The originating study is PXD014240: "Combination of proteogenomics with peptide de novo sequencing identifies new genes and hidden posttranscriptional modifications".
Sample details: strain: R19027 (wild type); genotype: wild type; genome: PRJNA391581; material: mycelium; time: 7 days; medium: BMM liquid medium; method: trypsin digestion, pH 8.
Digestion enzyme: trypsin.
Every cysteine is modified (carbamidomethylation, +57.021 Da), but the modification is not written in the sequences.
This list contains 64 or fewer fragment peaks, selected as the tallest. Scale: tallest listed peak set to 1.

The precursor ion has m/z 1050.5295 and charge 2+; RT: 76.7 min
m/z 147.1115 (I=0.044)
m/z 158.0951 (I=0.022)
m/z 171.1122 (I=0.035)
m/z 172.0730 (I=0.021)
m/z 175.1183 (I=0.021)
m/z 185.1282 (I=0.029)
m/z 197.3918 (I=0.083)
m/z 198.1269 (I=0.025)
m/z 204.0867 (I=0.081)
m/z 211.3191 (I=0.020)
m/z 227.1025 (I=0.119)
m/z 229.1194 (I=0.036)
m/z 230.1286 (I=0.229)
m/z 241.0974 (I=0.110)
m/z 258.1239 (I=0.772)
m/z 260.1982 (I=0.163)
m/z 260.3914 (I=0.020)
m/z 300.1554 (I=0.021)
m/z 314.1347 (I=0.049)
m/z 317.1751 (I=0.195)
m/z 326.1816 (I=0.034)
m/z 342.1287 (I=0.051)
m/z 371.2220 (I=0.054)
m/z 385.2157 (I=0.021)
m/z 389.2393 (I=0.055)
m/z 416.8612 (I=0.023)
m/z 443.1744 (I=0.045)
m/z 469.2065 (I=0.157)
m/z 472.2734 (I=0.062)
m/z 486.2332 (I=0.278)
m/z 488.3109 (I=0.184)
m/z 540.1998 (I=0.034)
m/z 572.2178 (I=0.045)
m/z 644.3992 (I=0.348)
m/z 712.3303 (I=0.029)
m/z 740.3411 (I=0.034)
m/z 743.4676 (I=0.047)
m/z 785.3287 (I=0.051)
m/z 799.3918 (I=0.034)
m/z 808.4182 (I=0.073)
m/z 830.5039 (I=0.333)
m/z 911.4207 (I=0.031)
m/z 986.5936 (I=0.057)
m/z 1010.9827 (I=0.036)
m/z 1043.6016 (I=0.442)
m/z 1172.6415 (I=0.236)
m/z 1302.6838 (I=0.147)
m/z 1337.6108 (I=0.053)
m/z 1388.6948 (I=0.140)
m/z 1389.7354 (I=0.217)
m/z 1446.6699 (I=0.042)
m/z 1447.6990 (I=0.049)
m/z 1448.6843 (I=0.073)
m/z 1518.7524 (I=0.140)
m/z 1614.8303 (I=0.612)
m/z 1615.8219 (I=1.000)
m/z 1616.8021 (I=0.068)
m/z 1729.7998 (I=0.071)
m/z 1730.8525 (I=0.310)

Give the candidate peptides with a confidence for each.
WAIDPESEEGGVSVGVVELK
Confidence: 0.99

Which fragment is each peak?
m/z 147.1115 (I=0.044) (y1)
m/z 158.0951 (I=0.022) (?)
m/z 171.1122 (I=0.035) (?)
m/z 172.0730 (I=0.021) (?)
m/z 175.1183 (I=0.021) (?)
m/z 185.1282 (I=0.029) (int(AI))
m/z 197.3918 (I=0.083) (?)
m/z 198.1269 (I=0.025) (?)
m/z 204.0867 (I=0.081) (?)
m/z 211.3191 (I=0.020) (?)
m/z 227.1025 (I=0.119) (int(PE))
m/z 229.1194 (I=0.036) (int(ID))
m/z 230.1286 (I=0.229) (a2)
m/z 241.0974 (I=0.110) (?)
m/z 258.1239 (I=0.772) (b2)
m/z 260.1982 (I=0.163) (y2)
m/z 260.3914 (I=0.020) (?)
m/z 300.1554 (I=0.021) (int(AID))
m/z 314.1347 (I=0.049) (int(PES))
m/z 317.1751 (I=0.195) (?)
m/z 326.1816 (I=0.034) (?)
m/z 342.1287 (I=0.051) (int(DPE))
m/z 371.2220 (I=0.054) (y3-H2O)
m/z 385.2157 (I=0.021) (?)
m/z 389.2393 (I=0.055) (y3)
m/z 416.8612 (I=0.023) (?)
m/z 443.1744 (I=0.045) (int(PESE))
m/z 469.2065 (I=0.157) (?)
m/z 472.2734 (I=0.062) (?)
m/z 486.2332 (I=0.278) (b4)
m/z 488.3109 (I=0.184) (y4)
m/z 540.1998 (I=0.034) (?)
m/z 572.2178 (I=0.045) (int(PESEE))
m/z 644.3992 (I=0.348) (y6)
m/z 712.3303 (I=0.029) (b6)
m/z 740.3411 (I=0.034) (?)
m/z 743.4676 (I=0.047) (y7)
m/z 785.3287 (I=0.051) (?)
m/z 799.3918 (I=0.034) (y16-NH3++)
m/z 808.4182 (I=0.073) (?)
m/z 830.5039 (I=0.333) (y8)
m/z 911.4207 (I=0.031) (?)
m/z 986.5936 (I=0.057) (y10)
m/z 1010.9827 (I=0.036) (?)
m/z 1043.6016 (I=0.442) (y11)
m/z 1172.6415 (I=0.236) (y12)
m/z 1302.6838 (I=0.147) (?)
m/z 1337.6108 (I=0.053) (?)
m/z 1388.6948 (I=0.140) (?)
m/z 1389.7354 (I=0.217) (?)
m/z 1446.6699 (I=0.042) (?)
m/z 1447.6990 (I=0.049) (?)
m/z 1448.6843 (I=0.073) (?)
m/z 1518.7524 (I=0.140) (?)
m/z 1614.8303 (I=0.612) (y16)
m/z 1615.8219 (I=1.000) (y16 M+1)
m/z 1616.8021 (I=0.068) (?)
m/z 1729.7998 (I=0.071) (?)
m/z 1730.8525 (I=0.310) (?)

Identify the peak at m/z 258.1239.
m/z 258.1239 is identified as b2, representing the first 2 residues (WA), charge 1+.

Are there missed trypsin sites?
No missed cleavages.

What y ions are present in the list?
y1, y2, y3, y4, y6, y7, y8, y10, y11, y12 and y16.

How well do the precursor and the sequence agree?
Theoretical m/z = 1050.5284, thus error = +1.0 ppm.